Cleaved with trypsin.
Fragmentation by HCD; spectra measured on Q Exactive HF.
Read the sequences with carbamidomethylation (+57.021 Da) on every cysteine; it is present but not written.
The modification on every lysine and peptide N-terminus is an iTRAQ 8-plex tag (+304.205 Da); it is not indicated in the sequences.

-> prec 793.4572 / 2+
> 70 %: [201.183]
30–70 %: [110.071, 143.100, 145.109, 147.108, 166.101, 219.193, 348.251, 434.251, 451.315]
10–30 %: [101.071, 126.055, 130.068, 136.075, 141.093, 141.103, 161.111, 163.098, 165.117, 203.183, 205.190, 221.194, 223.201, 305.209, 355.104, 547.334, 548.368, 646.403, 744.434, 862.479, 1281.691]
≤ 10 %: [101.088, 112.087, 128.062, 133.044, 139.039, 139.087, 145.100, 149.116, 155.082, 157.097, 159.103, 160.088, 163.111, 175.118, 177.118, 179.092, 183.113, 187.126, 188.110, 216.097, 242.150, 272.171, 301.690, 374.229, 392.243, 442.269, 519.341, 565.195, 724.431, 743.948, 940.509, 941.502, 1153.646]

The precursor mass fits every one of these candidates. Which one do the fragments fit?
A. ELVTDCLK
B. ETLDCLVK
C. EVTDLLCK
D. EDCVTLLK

A
Totals of matched b and y ions: 7 for A, 2 for B, 4 for C and 2 for D.

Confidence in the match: probable
Fragment assignments: y1 = 451.315, y3 = 724.431, y5 = 940.509, b1 = 434.251, b2 = 547.334, b3 = 646.403, b5 = 862.479, a2 = 519.341, Imm-C(cam) = 133.044, intact tag = 305.209